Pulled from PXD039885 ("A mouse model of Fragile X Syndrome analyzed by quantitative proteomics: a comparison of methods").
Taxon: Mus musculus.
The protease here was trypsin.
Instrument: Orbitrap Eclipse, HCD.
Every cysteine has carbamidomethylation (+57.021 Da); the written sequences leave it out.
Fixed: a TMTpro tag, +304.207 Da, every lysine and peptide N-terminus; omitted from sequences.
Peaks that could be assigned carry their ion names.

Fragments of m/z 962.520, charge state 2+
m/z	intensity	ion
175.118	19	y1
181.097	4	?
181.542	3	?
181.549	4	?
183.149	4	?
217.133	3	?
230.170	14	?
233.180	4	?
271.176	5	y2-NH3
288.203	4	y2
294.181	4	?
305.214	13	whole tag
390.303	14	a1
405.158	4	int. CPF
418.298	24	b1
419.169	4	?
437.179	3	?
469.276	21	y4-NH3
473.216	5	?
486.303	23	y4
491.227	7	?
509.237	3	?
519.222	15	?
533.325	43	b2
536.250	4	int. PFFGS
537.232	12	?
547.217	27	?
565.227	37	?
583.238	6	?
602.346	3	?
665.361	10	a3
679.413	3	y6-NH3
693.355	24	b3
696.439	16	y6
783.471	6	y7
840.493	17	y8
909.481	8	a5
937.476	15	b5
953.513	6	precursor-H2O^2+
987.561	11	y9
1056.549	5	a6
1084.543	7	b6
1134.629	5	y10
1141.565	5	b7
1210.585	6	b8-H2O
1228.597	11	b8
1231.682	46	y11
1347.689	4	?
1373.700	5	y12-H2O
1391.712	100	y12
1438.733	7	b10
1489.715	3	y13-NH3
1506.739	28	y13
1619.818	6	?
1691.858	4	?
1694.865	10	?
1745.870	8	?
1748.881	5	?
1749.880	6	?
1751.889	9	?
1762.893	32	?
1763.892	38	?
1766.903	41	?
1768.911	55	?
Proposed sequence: LDCPFFGSPIPTLR, very high, 99%
Modifications: only the fixed ones; Molecular formula: C83[13C]7H139N19[15N]2O23S; Explained intensity: 58%; Backbone bonds with an ion: 11 of 13; Protein match: Neurofascin (Nfasc, Q810U3); Location: 450-463; Order not shown by the fragments: P9-I10, P11-T12